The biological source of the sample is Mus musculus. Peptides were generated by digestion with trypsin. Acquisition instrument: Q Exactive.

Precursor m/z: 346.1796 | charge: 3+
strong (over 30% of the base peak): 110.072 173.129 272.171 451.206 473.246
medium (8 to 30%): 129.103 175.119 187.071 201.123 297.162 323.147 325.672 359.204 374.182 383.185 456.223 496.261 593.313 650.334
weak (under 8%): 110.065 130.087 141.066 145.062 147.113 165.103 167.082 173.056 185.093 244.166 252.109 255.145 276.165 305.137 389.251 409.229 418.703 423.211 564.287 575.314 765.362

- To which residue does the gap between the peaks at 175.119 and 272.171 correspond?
  That is a gap of 97.052, so it matches proline (P) (residue mass 97.053).

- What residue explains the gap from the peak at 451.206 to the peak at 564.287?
  Gap: 113.081 | Match: leucine or isoleucine (L/I) | Residue mass: 113.084

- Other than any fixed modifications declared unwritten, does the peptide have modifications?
  No modifications to list.

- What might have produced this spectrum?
  1. HNAAGLNSPR 0.99

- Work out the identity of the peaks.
  175.119 y1, 272.171 y2, 359.204 y3, 473.246 y4, 252.109 b2, 323.147 b3, 451.206 b5, 564.287 b6, 765.362 b8, 383.185 b8++, 255.145 y2-NH3, 456.223 y4-NH3, 305.137 b3-H2O, 374.182 b8-H2O++, 423.211 a5, 167.082 SP-H2O internal, 185.093 SP internal, 110.072 Imm-H